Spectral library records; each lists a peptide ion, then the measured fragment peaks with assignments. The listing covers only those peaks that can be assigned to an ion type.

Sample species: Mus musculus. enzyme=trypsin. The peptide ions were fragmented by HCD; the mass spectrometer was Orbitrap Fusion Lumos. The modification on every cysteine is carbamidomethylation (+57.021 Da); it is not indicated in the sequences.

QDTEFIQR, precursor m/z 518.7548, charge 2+
120.080=172 "immonium F"
175.119=620 "y1"
226.082=206 "b2-H2O"
227.065=135 "b2-NH3"
244.094=87 "b2"
286.148=106 "y2-NH3"
303.178=379 "y2"
328.115=135 "b3-NH3"
399.238=68 "y3-NH3"
416.261=404 "y3"
457.157=103 "b4-NH3"
509.750=1000 "prec-H2O++"
563.329=702 "y4"
692.371=313 "y5"
793.424=591 "y6"
908.452=176 "y7"
Est. probability: 98%

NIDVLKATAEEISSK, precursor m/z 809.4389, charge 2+
129.102=239 "y1-H2O"
130.086=44 "y1-NH3"
147.113=156 "y1"
200.139=643 "a2"
211.107=42 "b2-NH3"
215.102=65 "int DV"
216.134=63 "y2-H2O"
228.134=628 "b2"
234.145=250 "y2"
242.186=64 "int LK"
288.155=33 "int ISS"
303.167=30 "y3-H2O"
321.176=460 "y3"
325.151=33 "b3-H2O"
326.135=101 "b3-NH3"
328.187=71 "int IDV"
343.161=883 "b3"
414.235=122 "a4"
425.204=79 "b4-NH3"
434.262=219 "y4"
442.229=719 "b4"
527.322=111 "a5"
532.286=83 "y10++"
538.292=36 "b5-NH3"
555.310=154 "b5"
563.303=116 "y5"
588.829=65 "y11++"
638.364=114 "y12++"
692.347=107 "y6"
695.876=365 "y13++"
736.440=43 "b7-H2O"
752.420=62 "y14++"
754.448=161 "b7"
763.388=191 "y7"
800.440=178 "prec-H2O++"
800.931=331 "prec-NH3++"
846.420=42 "y8-H2O"
855.493=78 "b8"
864.430=464 "y8"
917.467=76 "y9-H2O"
926.531=35 "b9"
935.466=1000 "y9"
1045.551=70 "y10-H2O"
1055.573=62 "b10"
1063.562=891 "y10"
1158.645=50 "y11-H2O"
1176.648=727 "y11"
1184.610=197 "b11"
1275.714=170 "y12"
1372.740=50 "y13-H2O"
1384.728=52 "b13"
1390.745=400 "y13"
1471.754=34 "b14"
Est. probability: 99%

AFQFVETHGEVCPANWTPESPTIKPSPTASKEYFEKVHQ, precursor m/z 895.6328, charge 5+
120.080=258 "immonium F"
133.042=181 "immonium C(cam)"
147.076=112 "y1"
159.090=180 "immonium W"
191.118=571 "a2"
219.111=242 "b2"
283.140=427 "int PAN"
284.136=459 "y2"
314.132=191 "int PES"
347.174=282 "b3"
383.203=105 "y3"
494.236=172 "b4"
625.312=135 "int PESPTI"
640.345=100 "y5"
758.722=238 "y20+++"
787.406=147 "y6"
834.094=679 "y22+++"
865.433=101 "y15-H2O++"
867.769=173 "y23+++"
868.108=481 "y23+++ iso1"
874.446=420 "y15++"
938.465=189 "y16++"
950.473=307 "y7"
1079.500=265 "y8"
1094.060=274 "y19++"
1137.566=193 "y20++"
1146.524=423 "b10"
1241.657=113 "y22-H2O++"
1242.128=142 "y22-NH3++"
1245.586=543 "b11"
1250.639=1000 "y22++"
1301.149=148 "y23++"
1405.604=354 "b12"
1466.716=134 "y12"
1747.843=239 "y15"
Est. probability: 99%

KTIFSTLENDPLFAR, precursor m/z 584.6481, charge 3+
120.081=109 "immonium F"
175.118=115 "y1"
215.138=47 "int TI"
243.134=59 "int LE"
246.156=94 "y2"
302.183=212 "y5++"
393.223=303 "y3"
490.301=75 "b4"
506.304=212 "y4"
603.361=1000 "y5"
660.370=123 "b6-H2O"
678.388=149 "b6"
791.470=122 "b7"
832.433=186 "y7"
920.515=92 "b8"
944.442=95 "y8-NH3"
961.481=106 "y8"
1149.570=67 "b10"
Est. probability: 99%